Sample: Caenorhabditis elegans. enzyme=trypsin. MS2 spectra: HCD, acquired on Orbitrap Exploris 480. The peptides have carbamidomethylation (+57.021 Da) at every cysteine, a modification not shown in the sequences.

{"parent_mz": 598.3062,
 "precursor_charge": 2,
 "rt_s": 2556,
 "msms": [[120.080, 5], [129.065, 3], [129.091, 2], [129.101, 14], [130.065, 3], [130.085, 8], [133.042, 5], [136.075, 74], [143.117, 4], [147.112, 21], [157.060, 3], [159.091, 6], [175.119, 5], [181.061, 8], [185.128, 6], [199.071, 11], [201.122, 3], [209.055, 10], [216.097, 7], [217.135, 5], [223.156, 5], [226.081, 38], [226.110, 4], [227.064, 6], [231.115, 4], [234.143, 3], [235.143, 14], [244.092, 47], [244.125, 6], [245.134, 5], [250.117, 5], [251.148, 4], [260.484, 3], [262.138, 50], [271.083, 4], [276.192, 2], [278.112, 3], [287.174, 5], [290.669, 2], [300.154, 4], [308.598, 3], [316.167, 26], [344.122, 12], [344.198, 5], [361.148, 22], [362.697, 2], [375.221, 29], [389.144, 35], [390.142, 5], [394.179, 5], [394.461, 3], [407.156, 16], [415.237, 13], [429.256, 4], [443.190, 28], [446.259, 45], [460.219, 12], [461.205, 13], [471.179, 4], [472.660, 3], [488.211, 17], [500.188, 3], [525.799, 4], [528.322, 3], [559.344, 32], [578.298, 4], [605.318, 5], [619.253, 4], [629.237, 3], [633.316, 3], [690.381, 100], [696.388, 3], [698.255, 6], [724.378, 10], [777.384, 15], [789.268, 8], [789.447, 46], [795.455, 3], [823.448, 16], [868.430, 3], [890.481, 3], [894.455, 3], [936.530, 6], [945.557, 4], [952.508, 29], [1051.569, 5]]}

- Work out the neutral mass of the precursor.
  1194.598 Da, from (m/z − 1.00728) × 2.

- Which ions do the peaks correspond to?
  y1 +K (147.112), y2 +D (262.138), y3 +I (375.221), y4 +A (446.259), y5 +I (559.344), y6 +M (690.381), y7 +V (789.447), y8 +Y (952.508), b2 +EN (244.092), b3 +Y (407.156), y1-18 (129.101), y1-17 (130.085), y2-18 (244.125), b2-18 (226.081), b2-17 (227.064), b3-18 (389.144), b4-18 (488.211), b5-18 (619.253), a2 (216.097), int(IA) (185.128), int(VM) (231.115), int(NY-28) (250.117), int(NY) (278.112), int(AID) (300.154), int(MIA) (316.167), int(VMI) (344.198), int(YVM) (394.179), int(VMIA) (415.237), imm. Y (136.075)

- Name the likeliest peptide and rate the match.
  ENYVMIAIDK (very high)